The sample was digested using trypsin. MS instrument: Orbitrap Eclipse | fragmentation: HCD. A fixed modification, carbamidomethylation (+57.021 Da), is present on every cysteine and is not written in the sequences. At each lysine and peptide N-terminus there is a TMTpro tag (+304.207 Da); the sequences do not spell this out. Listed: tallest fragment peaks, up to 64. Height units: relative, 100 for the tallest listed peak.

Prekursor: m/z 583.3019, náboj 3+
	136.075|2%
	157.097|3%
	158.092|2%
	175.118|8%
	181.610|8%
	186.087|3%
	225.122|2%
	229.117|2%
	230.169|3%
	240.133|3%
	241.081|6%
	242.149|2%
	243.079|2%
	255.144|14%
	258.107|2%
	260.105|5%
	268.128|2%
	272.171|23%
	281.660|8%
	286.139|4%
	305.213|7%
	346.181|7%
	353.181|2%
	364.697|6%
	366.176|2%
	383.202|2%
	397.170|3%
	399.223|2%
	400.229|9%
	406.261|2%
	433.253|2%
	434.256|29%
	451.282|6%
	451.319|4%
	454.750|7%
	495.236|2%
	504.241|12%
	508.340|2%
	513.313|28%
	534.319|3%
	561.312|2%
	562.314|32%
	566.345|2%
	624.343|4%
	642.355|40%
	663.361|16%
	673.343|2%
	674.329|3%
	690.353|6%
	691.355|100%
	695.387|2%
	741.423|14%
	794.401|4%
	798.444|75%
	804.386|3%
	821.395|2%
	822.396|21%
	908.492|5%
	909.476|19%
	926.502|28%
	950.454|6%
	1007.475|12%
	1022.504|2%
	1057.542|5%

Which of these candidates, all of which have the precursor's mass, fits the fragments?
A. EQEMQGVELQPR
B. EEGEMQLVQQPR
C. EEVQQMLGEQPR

The answer is A, EQEMQGVELQPR. b and y ion matches: 15 for A, 4 for B and 4 for C.

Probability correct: 0.99
Identified fragments:
157.10 int GV
158.09 y1-NH3+
175.12 y1+
186.09 int QG
229.12 int VE
242.15 int LQ
255.14 y2-NH3+
258.11 int QE
260.11 int MQ
268.13 int GVE-H2O
272.17 y2+
286.14 int GVE
305.21 intact tag
383.20 y3-NH3+
399.22 int GVEL
400.23 y3+
406.26 a1+
434.26 b1+
454.75 y8-H2O++
513.31 y4+
534.32 a2+
562.31 b2+
624.34 y5-H2O+
642.36 y5+
663.36 a3+
673.34 b3-H2O+
674.33 b3-NH3+
691.36 b3+
741.42 y6+
794.40 a4+
798.44 y7+
804.39 b4-H2O+
822.40 b4+
908.49 y8-H2O+
909.48 y8-NH3+
926.50 y8+
950.45 b5+
1007.48 b6+
1057.54 y9+